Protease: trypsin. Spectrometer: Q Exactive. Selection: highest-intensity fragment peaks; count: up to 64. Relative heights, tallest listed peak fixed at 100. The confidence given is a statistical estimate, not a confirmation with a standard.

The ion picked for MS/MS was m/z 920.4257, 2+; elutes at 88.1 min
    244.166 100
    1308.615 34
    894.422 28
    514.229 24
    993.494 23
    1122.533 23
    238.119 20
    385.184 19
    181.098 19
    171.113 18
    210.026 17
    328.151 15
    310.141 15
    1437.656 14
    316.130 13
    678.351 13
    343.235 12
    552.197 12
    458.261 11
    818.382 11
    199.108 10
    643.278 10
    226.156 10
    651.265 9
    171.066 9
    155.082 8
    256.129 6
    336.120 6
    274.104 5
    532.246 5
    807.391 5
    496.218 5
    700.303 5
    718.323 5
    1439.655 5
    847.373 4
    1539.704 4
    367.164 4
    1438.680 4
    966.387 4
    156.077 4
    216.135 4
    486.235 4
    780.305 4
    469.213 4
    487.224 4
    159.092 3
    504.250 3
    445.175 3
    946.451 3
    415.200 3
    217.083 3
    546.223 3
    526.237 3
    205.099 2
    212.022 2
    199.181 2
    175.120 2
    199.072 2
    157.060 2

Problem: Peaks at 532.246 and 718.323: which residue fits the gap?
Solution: Observed difference: 186.077. Matching residue: tryptophan (W). Residue mass: 186.079.

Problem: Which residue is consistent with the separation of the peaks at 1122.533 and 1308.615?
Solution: The step is 186.082; tryptophan (W) has residue mass 186.079 and matches it.

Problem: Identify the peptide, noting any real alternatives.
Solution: FGPTEWEVSEGYDVPK (99%)

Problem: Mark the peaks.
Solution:
  155.08 internal GP
  159.09 imm. W
  171.11 internal PT-28
  181.10 internal PT-18
  199.07 internal SE-18
  199.11 internal PT
  205.10 b2
  217.08 internal SE
  226.16 y2-18
  238.12 internal GPT-18
  244.17 y2
  256.13 internal GPT
  274.10 internal SEG
  310.14 internal PTE-18
  316.13 internal EW
  328.15 internal PTE
  336.12 internal GYD
  343.24 y3
  385.18 b4-18
  415.20 internal WEV
  445.18 internal EWE
  458.26 y4
  504.25 a5
  514.23 b5-18
  532.25 b5
  546.22 internal TEWE
  643.28 internal PTEWE
  678.35 y6
  718.32 b6
  807.39 y7
  818.38 y14(2+)
  847.37 b7
  894.42 y8
  993.49 y9
  1122.53 y10
  1308.62 y11
  1437.66 y12

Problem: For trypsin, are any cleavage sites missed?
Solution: Missed sites: 0.

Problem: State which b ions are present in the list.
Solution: b2, b5, b6 and b7.